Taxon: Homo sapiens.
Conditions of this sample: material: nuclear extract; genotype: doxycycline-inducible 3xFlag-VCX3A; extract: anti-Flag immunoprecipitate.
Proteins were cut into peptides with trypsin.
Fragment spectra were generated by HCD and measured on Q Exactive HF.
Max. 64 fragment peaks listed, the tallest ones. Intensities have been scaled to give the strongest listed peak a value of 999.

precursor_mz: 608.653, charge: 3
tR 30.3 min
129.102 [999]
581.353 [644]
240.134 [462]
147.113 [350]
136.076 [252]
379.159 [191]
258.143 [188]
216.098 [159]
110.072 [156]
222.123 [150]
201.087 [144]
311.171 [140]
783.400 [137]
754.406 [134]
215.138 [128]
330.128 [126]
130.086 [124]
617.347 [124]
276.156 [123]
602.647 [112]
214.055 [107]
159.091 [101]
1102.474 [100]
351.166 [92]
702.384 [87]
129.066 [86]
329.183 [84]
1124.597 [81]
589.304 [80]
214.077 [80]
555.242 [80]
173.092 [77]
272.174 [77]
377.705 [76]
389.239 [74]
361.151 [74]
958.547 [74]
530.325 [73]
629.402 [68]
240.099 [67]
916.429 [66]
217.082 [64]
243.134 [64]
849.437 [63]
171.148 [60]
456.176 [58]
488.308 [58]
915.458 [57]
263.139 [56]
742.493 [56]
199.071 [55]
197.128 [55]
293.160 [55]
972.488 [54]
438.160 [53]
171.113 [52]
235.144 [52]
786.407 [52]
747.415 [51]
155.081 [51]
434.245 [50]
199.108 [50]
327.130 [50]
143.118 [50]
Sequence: EKAEEIEQLHEVIEK
Certainty: secure, 99%
Formula: C79H130N20O29 | Calculated mass: 1822.9313 Da | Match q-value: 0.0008 | Source protein: Pericentrin (PCNT, O95613) | Organism: Homo sapiens | Measured neutral mass: 1822.937 Da
Peak annotations: 110.072 = Imm-H; 129.102 = y1-H2O; 130.086 = y1-NH3; 147.113 = y1; 240.134 = b2-H2O; 258.143 = b2; 276.156 = y2; 311.171 = b3-H2O; 329.183 = b3; 330.128 = internal-AEE; 377.705 = y6^2+; 389.239 = y3; 434.245 = y7^2+; 488.308 = y4; 602.647 = parent-H2O^3+; 617.347 = y5; 754.406 = y6; 1124.597 = y9